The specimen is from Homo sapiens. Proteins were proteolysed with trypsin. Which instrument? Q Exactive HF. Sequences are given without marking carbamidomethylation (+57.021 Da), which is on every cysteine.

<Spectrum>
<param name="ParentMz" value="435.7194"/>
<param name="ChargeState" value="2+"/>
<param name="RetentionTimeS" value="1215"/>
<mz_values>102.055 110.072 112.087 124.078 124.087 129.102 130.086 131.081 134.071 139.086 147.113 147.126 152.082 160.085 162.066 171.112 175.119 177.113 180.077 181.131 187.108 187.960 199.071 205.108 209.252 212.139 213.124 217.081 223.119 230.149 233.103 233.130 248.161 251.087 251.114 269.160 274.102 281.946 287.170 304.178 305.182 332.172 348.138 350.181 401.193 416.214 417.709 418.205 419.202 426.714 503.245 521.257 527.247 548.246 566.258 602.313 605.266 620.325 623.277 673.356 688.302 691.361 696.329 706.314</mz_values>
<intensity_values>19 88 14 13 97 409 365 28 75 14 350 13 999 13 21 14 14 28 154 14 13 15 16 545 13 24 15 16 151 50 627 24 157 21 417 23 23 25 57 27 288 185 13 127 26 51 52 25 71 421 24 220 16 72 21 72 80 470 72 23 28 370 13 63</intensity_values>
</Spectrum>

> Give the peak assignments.
147.113 y1
248.161 y2
305.182 y3
521.257 y5
620.325 y6
691.361 y7
180.077 b1
251.114 b2
350.181 b3
566.258 b5
623.277 b6
129.102 y1-H2O
130.086 y1-NH3
230.149 y2-H2O
287.170 y3-H2O
416.214 y4-H2O
503.245 y5-H2O
602.313 y6-H2O
673.356 y7-H2O
233.103 b2-H2O
332.172 b3-H2O
419.202 b4-H2O
548.246 b5-H2O
605.266 b6-H2O
706.314 b7-H2O
152.082 a1
223.119 a2
426.714 precursor-H2O++
171.112 internal AV
187.108 internal VS
199.071 internal SE-H2O
217.081 internal SE
274.102 internal SEG
102.055 imm(E)
110.072 imm(H)

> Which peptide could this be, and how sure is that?
- [Acetyl]-HAVSEGTK	90%

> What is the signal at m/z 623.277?
The peak at m/z 623.277 is assigned to b6, which represents the first 6 residues (HAVSEG), charge 1+.

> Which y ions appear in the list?
y1, y2, y3, y5, y6 and y7.